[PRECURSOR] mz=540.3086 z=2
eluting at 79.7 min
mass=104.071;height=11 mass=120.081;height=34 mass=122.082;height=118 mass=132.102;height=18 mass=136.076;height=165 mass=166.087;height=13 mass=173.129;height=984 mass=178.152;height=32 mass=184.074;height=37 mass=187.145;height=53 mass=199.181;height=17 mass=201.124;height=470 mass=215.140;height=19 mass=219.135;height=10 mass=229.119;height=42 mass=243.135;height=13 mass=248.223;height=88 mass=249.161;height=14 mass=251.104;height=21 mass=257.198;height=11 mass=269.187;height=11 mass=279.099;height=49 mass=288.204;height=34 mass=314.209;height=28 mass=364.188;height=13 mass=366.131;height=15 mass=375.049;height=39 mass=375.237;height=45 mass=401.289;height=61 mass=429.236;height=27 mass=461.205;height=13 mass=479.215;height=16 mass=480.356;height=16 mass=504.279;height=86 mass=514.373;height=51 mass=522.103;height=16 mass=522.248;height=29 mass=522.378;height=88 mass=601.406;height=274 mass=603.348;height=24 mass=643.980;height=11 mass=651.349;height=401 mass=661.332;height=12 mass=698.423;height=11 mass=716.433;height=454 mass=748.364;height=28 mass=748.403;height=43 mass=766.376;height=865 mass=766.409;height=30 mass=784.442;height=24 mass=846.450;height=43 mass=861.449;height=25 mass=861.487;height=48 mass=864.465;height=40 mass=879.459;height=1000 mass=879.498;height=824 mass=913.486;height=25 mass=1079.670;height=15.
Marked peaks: 132.10 is y1, 136.08 is imm(Y), 173.13 is a2, 201.12 is b2, 251.10 is internal YD-CO, 279.10 is internal YD, 288.20 is y2, 364.19 is b3, 366.13 is internal YDS, 401.29 is y3, 461.21 is b4-H2O, 479.22 is b4, 514.37 is y4, 601.41 is y5, 698.42 is y6-H2O, 716.43 is y6, 861.49 is y7-H2O, 879.50 is y7
Top hit: SLYDSIIRI
Match confidence: 99%
Could also be: none in contention
PTMs: none; Chemical formula: C49H82N12O15; Monoisotopic mass: 1078.6023 Da; Precursor mass error: +0.4 ppm; Backbone bonds with an ion: 7 of 8; From protein: Chloride channel protein 2 (CLCN2, P51788); Organism: Homo sapiens; Measured neutral mass: 1078.603 Da
Looks chimeric with: SLLDFERSL/2 at m/z 540.29, with 219.14 is y2, 314.21 is b3, 375.24 is y3, 429.24 is b4, 504.28 is y4, 651.35 is y5, 766.38 is y6, 861.45 is b7, 879.46 is y7

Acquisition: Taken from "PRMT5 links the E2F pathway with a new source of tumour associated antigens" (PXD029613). Derived from Homo sapiens. HLA class I complexes immunoprecipitated with W6/32 antibody, eluted with acetic acid, peptides separated on ProSwift RP-1S into two pooled fractions (even/odd), label-free, Orbitrap Fusion Lumos. Conditions of this sample: strain: HCT116; material: colon cancer cells. Was there a digestion step? No, the peptides were measured without protease treatment. Instrument for these spectra: Orbitrap Fusion Lumos.